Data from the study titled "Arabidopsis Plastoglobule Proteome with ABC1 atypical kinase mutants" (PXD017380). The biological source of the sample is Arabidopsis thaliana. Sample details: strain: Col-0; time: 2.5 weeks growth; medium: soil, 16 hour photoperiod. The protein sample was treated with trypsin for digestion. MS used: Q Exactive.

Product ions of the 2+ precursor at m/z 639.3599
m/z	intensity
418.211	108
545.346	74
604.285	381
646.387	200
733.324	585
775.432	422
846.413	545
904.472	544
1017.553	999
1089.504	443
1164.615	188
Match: IFLEETSLVAR
Chance of being right: 0.99
Theoretical neutral mass: 1276.7027 Da
Precursor mass error: +2.0 ppm
Explained intensity: 54%
Residues the ladder does not order: S7-R11
Peak annotations:
y9+	1017.553
y8+	904.472
y7+	775.432
y6+	646.387
y10+	1164.615
y5+	545.346